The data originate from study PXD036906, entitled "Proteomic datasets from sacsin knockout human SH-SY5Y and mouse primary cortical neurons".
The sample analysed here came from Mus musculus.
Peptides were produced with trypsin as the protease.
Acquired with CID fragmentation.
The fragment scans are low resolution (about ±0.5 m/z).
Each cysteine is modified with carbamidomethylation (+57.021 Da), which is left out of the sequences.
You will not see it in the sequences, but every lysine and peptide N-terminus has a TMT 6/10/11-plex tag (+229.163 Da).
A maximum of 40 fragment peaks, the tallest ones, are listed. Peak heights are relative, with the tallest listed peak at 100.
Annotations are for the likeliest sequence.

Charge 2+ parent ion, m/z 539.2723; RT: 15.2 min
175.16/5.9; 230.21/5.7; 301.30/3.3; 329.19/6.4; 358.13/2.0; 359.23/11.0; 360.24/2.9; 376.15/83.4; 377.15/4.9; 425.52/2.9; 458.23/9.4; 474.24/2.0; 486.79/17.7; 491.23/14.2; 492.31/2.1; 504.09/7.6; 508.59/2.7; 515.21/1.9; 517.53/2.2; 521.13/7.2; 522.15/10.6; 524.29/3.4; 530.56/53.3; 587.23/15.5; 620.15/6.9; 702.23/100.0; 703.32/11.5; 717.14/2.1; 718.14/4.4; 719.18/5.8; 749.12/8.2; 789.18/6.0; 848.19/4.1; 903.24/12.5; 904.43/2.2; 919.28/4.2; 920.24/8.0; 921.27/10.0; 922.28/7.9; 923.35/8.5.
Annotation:
mz,ion
175.16,y1
301.30,a1
329.19,b1
358.13,y3-H2O
376.15,y3
377.15,y3 isotope
458.23,b2
491.23,y4
492.31,y4 isotope
530.56,precursor-H2O 2+
587.23,b3
620.15,y5
702.23,b4
703.32,b4 isotope
749.12,y6
789.18,b5
903.24,b6
904.43,b6 isotope
Candidate: VEEDSNR
Reliability: 0.99
PTMs: only the fixed ones; Molecular formula: C40[13C]4H73N12[15N]O18; Mass error: -0.1 ppm; Explained intensity: 72%; Cleavages seen: 6 of 6; Source protein: Protein phosphatase 1 regulatory subunit 12B (Ppp1r12b, Q8BG95); Protein positions: 868-874; Neutral mass: 1076.530 Da; Order taken from the database: none